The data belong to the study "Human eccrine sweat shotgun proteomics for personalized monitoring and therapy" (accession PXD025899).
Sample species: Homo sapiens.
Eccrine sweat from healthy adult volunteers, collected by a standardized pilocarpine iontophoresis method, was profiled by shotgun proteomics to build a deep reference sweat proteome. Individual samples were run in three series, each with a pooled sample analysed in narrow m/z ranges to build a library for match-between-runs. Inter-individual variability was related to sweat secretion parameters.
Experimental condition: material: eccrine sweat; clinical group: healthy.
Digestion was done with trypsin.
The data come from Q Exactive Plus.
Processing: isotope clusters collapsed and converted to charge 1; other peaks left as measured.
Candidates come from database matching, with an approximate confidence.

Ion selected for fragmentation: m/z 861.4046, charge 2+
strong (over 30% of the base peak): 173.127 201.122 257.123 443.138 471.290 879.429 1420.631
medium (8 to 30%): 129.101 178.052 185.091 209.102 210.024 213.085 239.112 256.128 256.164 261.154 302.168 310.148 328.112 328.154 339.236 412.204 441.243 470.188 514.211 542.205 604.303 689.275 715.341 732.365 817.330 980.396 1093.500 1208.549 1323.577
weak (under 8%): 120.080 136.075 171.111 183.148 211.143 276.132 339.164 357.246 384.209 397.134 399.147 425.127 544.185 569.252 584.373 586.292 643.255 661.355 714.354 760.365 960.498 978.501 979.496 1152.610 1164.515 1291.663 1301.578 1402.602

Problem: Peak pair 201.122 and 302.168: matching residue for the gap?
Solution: The gap comes to 101.046. The residue that fits is threonine (T), residue mass 101.048.

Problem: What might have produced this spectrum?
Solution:
- SLTPDDDVFQYLAHT, 99%

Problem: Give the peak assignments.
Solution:
m/z 257.123: y_2
m/z 441.243: y_4
m/z 604.303: y_5
m/z 732.365: y_6
m/z 879.429: y_7
m/z 978.501: y_8
m/z 1208.549: y_10
m/z 1323.577: y_11
m/z 1420.631: y_12
m/z 201.122: b_2
m/z 302.168: b_3
m/z 239.112: y_2-H2O
m/z 310.148: y_3-H2O
m/z 586.292: y_5-H2O
m/z 714.354: y_6-H2O
m/z 715.341: y_6-NH3
m/z 173.127: a_2
m/z 185.091: int. PD-CO
m/z 209.102: int. AH
m/z 213.085: int. PD
m/z 276.132: int. FQ
m/z 328.112: int. PDD
m/z 443.138: int. PDDD
m/z 542.205: int. PDDDV
m/z 689.275: int. PDDDVF
m/z 120.080: Imm-F
m/z 136.075: Imm-Y

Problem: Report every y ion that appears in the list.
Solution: y2, y4, y5, y6, y7, y8, y10, y11 and y12.

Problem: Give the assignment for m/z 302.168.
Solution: The peak at m/z 302.168 is the ion b_3, which here means the first 3 residues (SLT), charge 1+.

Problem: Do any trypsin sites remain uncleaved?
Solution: Zero.

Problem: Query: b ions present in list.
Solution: b2 and b3.